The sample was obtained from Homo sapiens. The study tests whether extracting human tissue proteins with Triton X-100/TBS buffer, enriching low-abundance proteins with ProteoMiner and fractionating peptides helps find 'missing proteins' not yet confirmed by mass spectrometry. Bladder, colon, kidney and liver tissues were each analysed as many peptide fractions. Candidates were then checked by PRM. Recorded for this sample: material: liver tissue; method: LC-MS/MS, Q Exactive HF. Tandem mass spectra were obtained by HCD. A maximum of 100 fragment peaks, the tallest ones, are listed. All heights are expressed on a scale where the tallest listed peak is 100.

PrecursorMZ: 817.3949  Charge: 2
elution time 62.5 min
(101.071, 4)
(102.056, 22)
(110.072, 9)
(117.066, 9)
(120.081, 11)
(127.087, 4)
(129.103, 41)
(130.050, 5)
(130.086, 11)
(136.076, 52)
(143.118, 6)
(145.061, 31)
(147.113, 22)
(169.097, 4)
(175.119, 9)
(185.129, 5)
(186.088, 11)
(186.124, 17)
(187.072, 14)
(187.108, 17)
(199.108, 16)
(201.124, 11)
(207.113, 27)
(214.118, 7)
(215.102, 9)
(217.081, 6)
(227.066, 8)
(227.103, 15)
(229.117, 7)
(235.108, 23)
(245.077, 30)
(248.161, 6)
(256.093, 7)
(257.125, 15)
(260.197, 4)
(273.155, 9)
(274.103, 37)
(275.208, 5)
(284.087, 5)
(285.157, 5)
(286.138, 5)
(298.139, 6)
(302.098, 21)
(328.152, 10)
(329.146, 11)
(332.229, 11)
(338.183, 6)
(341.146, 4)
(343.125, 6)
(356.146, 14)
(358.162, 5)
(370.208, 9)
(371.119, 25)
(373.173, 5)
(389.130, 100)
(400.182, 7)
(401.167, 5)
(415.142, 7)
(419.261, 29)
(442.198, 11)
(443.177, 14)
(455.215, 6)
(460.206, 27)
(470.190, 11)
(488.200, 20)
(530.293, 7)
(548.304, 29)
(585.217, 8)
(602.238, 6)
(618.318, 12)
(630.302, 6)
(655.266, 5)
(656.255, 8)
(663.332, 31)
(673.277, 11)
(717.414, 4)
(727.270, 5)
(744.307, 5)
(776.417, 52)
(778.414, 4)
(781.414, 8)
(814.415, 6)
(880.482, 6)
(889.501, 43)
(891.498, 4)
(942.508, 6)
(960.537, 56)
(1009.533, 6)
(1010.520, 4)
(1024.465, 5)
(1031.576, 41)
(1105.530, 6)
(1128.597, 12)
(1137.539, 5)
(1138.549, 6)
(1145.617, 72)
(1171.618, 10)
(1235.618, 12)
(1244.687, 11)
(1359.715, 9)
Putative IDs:
1) SGEDVNAAILDESGKK selected as M+1 0.90
Formula: C67H113N19O28 | Theoretical neutral mass: 1631.8002 Da | Explained intensity: 72% | Bond coverage: 14 of 15 | Organism: Homo sapiens | Neutral mass: 1632.775 Da (M+1 peak)
Peak labels:
147.113  y1
275.208  y2
332.229  y3
419.261  y4
548.304  y5
663.332  y6
776.417  y7
889.501  y8
960.537  y9
1031.576  y10
1145.617  y11
1244.687  y12
1359.715  y13
145.061  b2
274.103  b3
389.130  b4
488.200  b5
602.238  b6
673.277  b7
129.103  y1-H2O
130.086  y1-NH3
530.293  y5-H2O
1128.597  y11-NH3
256.093  b3-H2O
371.119  b4-H2O
470.190  b5-H2O
585.217  b6-NH3
655.266  b7-H2O
656.255  b7-NH3
117.066  a2
460.206  a5
185.129  int. AI
186.088  int. NA
186.124  int. GK
187.072  int. GE
187.108  int. DV-CO
201.124  int. LD-CO
214.118  int. VN
215.102  int. DV
217.081  int. ES
227.066  int. ED-H2O
229.117  int. LD
245.077  int. ED
257.125  int. NAA
273.155  int. SGK
284.087  int. GED-H2O
285.157  int. VNA
302.098  int. GED
329.146  int. DVN
358.162  int. LDE
370.208  int. NAAI
400.182  int. DVNA
401.167  int. GEDV
102.056  immonium E